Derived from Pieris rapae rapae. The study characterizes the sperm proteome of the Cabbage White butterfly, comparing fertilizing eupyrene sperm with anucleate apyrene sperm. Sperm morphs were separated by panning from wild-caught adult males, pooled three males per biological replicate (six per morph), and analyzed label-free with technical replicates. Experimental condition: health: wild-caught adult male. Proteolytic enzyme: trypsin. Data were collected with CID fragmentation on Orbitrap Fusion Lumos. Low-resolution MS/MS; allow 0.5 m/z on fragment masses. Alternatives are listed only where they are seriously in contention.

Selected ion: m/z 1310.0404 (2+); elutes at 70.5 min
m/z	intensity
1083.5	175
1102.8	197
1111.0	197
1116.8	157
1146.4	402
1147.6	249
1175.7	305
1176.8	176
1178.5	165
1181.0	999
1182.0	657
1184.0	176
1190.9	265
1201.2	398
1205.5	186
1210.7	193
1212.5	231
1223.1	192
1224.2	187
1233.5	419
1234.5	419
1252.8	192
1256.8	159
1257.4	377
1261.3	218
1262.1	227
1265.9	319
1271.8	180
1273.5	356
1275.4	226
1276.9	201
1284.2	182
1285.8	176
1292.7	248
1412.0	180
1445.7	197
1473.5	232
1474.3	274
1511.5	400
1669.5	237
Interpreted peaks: y11 (1146.4) | y12 (1233.5) | y14 (1511.5) | y21++ (1181.0) | b12 (1473.5) | b14 (1669.5) | b10-H2O (1205.5) | y11 iso1 (1147.6)
Rank 1: EEPIC[Carbamidomethyl]AC[Carbamidomethyl]TFDYSPVC[Carbamidomethyl]GTDGQGQK
Probability correct: 90%
Lower-ranked matches: nothing close
Monoisotopic mass: 2618.0723 Da | Mass error: -2.3 ppm | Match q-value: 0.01 | Protein: Kazal-like domain-containing protein (PIBRA_LOCUS6607, A0A9P0TH97) | Location: 120-142 | Stretches of unproven order: P3-F9, D10-Y11, P13-V14, C15-K23